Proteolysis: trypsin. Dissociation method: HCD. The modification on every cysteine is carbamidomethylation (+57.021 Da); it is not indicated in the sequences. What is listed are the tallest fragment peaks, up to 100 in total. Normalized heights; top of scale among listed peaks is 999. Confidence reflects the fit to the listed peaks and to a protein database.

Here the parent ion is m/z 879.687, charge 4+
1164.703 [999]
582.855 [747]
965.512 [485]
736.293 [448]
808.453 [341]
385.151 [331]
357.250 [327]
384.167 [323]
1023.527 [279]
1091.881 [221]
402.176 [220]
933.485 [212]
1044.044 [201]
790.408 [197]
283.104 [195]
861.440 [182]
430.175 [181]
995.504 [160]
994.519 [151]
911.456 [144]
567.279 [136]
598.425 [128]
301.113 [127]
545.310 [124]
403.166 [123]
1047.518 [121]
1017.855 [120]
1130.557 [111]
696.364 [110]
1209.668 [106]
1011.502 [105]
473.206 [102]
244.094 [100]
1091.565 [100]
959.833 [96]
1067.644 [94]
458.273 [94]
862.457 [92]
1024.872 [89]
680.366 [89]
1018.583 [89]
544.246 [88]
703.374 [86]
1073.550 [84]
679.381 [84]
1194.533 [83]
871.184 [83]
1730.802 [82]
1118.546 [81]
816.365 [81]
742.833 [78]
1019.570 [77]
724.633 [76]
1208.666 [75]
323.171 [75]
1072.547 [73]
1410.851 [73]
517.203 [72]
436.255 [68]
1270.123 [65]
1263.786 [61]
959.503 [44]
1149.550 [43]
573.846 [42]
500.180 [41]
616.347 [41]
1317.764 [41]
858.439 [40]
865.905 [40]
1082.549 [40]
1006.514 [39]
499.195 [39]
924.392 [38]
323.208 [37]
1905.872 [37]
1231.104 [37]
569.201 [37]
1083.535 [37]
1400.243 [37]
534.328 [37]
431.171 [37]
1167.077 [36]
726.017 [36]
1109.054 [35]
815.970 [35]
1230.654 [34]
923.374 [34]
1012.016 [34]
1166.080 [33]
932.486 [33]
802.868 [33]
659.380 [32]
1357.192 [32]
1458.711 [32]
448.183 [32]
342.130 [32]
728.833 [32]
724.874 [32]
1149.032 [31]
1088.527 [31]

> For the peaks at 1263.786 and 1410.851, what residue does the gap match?
The gap comes to 147.065. The residue that fits is phenylalanine (F), residue mass 147.068.

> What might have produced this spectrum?
ENGFSSPPQIKDEPEDDGYFVPPKEDIKPLK - 99%

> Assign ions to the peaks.
1164.703 (y10), 582.855 (y10^2), 965.512 (y25^3), 357.250 (y3), 1023.527 (y27^3), 1044.044 (y18^2), 283.104 (b3-H2O), 430.175 (b4-H2O), 995.504 (y17^2), 994.519 (y26^3), 567.279 (int(PPKED)), 598.425 (y5), 301.113 (b3), 696.364 (y18^3), 244.094 (b2), 1091.565 (y29^3), 1067.644 (y9), 680.366 (int(PPKEDI)), 679.381 (int(PPQIKD)), 816.365 (b8), 323.171 (int(PPQ)), 1072.547 (y28^3), 1410.851 (y12), 517.203 (b5-H2O), 436.255 (int(PPQI)), 1263.786 (y11), 573.846 (y10-H2O^2), 323.208 (int(PPK)), 534.328 (y9^2), 815.970 (y14^2), 1166.080 (y20^2), 448.183 (b4), 342.130 (int(DEP))